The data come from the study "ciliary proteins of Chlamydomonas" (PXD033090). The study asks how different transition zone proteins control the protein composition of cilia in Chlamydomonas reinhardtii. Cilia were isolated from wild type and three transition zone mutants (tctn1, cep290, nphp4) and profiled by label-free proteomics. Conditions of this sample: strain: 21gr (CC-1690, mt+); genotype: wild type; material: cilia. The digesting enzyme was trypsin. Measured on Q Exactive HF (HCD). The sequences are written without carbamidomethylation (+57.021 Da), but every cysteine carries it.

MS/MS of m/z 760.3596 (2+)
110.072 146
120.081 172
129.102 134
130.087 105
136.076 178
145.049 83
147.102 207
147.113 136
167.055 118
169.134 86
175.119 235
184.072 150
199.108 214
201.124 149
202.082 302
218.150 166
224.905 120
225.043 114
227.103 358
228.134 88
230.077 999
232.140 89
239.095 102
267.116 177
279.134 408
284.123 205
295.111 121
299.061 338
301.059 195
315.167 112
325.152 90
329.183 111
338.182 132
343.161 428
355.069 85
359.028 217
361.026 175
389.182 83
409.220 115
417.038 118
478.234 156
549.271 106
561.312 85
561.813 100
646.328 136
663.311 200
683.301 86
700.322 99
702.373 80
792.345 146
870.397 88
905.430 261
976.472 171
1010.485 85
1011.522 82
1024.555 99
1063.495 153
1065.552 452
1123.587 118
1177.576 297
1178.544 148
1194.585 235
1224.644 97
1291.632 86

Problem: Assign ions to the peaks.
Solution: 147.113 y1 +K | 218.150 y2 +A | 478.234 y4 +ME | 549.271 y5 +A | 663.311 y6 +N | 792.345 y7 +E | 905.430 y8 +L | 976.472 y9 +A | 1063.495 y10 +S | 230.077 b2 +ND | 343.161 b3 +I | 129.102 y1-18 | 130.087 y1-17 | 201.124 y2-17 | 329.183 y3-18 | 325.152 b3-18 | 202.082 a2 | 315.167 a3

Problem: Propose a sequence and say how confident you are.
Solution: NDINSALENAMEAK [99%]